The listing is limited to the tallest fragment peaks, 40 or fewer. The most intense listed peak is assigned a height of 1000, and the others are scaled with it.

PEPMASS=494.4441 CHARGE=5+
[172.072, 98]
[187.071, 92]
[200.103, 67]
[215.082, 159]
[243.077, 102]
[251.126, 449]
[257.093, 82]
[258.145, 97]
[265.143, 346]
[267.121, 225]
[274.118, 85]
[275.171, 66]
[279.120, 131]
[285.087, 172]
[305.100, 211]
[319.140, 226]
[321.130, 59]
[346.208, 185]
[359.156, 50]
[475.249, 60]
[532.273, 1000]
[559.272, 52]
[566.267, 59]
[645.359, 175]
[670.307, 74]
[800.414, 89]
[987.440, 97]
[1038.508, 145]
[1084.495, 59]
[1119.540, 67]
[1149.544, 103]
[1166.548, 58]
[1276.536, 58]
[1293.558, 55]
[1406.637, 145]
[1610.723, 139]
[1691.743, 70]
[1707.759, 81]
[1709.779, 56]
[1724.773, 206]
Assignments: b2 at 172.07 | int GE at 187.07 | int AQ at 200.10 | y2-NH3 at 258.15 | y2 at 275.17 | b3 at 319.14 | y3 at 346.21 | y4 at 475.25 | y5 at 532.27 | y6 at 645.36 | b16-NH3 at 1707.76 | b16 at 1724.77
Sequence: NGFIQSLKDDPSQSANVLGEAQK and a sodium ion in place of a proton (+21.982 Da), position not fixed by the fragments - 0.40
Measured neutral mass: 2467.184 Da

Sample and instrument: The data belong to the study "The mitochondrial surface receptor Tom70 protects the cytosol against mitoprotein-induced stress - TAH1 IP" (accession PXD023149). Biological source: Saccharomyces cerevisiae. Experimental condition: material: cell lysate; extract: GFP-Trap immunoprecipitate. Digest: trypsin. Run on Q Exactive HF. These are deconvoluted peaks, so an ion of higher charge, the precursor included, can appear at its 1+ m/z.